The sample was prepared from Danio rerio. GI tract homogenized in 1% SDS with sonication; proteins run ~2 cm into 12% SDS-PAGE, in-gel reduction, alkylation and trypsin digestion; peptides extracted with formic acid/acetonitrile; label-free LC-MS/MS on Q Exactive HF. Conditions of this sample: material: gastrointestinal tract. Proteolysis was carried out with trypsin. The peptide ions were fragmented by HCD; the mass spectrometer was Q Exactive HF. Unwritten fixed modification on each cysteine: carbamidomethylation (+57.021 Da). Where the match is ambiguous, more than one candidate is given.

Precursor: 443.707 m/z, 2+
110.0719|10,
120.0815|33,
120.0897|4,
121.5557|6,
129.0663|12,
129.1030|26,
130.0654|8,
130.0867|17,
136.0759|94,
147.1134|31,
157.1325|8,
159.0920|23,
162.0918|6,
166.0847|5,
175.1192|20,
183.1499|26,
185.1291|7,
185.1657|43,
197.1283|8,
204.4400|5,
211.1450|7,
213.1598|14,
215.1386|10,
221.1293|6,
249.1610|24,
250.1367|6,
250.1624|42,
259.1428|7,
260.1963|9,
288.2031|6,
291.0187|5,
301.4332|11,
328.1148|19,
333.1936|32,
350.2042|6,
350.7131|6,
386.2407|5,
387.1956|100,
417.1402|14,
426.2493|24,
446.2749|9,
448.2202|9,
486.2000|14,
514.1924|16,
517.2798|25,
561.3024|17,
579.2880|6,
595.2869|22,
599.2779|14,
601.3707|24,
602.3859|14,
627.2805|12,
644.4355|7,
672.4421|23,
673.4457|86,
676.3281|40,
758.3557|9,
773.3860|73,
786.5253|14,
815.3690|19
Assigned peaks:
y1: 147.11
y2: 333.19
y3: 448.22
y4: 595.29
y5: 758.36
y6: 815.37
b2: 129.07
y1-H2O: 129.10
y1-NH3: 130.09
F immonium: 120.08
Y immonium: 136.08
W immonium: 159.09
What it could be:
* AGYFDWK (99%)
PTMs: none
Intensity explained: 27%
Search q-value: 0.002
Protein match: Exocyst complex component 2 isoform X1 (exoc2, A0AC58I1H7)
Protein positions: 775-781
Precursor neutral mass: 885.399 Da
Order not fixed by the main ion series: none